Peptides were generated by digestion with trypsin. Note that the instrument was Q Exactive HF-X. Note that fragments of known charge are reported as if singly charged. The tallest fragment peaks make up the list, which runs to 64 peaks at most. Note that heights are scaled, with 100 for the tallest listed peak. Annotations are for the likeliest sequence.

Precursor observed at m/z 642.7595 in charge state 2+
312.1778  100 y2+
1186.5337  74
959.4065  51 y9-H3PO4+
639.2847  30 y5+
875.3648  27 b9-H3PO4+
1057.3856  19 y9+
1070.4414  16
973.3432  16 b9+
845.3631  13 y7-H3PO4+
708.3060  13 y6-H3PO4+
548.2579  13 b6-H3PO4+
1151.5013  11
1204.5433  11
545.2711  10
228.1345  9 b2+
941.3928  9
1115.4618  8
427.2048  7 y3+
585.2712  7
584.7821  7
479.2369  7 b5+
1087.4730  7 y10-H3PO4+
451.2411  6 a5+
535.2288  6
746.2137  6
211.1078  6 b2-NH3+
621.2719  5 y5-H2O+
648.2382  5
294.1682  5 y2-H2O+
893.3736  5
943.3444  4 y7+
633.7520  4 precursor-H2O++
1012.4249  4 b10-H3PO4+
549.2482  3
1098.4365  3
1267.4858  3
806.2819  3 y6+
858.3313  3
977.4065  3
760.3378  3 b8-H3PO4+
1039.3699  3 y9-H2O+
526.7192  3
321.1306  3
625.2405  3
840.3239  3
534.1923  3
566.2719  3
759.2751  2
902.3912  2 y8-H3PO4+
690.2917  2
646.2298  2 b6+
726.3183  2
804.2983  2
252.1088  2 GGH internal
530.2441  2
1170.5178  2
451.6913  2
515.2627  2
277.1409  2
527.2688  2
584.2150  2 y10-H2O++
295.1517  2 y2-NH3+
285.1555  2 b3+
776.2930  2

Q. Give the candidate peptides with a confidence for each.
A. {"VQGGHS(ph)PDDHR": "high"}

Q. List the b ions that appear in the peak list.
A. b2, b3, b5, b6 and b9.